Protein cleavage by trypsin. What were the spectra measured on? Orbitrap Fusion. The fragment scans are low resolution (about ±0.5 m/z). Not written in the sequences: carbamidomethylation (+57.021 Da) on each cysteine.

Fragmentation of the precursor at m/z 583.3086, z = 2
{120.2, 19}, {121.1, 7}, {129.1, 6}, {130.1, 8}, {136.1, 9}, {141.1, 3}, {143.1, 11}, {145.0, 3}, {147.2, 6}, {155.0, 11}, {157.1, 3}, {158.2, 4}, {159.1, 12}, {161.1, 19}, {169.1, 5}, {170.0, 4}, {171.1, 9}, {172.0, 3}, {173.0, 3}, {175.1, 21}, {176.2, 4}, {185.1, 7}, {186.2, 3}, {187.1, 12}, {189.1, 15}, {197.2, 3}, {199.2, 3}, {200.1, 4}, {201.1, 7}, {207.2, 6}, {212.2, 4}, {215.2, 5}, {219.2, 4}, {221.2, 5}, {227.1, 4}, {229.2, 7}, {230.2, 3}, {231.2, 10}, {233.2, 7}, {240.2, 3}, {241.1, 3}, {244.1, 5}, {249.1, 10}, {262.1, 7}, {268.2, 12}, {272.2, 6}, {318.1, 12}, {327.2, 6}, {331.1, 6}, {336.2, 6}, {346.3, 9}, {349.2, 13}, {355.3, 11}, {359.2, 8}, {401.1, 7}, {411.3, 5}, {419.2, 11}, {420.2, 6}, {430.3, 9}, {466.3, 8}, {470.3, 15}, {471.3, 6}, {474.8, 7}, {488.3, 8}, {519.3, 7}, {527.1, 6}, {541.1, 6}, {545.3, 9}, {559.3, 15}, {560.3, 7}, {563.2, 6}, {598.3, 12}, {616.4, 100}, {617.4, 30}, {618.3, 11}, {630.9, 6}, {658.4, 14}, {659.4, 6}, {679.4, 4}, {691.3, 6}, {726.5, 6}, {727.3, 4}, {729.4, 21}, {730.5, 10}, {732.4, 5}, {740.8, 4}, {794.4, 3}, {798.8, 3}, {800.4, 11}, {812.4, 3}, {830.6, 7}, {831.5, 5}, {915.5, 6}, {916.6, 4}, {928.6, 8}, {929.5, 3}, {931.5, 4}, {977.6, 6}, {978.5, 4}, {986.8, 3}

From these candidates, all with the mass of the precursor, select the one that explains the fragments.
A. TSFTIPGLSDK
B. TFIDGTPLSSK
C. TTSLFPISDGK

Option A, TSFTIPGLSDK.

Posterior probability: 99%
Ion assignments: 147.2 [y1] | 262.1 [y2] | 349.2 [y3] | 519.3 [y5] | 616.4 [y6] | 729.4 [y7] | 830.6 [y8] | 977.6 [y9] | 189.1 [b2] | 336.2 [b3] | 129.1 [y1-H2O] | 598.3 [y6-H2O] | 171.1 [b2-H2O] | 318.1 [b3-H2O] | 419.2 [b4-H2O] | 161.1 [a2] | 120.2 [imm F] | 617.4 [y6 isotope] | 730.5 [y7 isotope] | 831.5 [y8 isotope] | 978.5 [y9 isotope]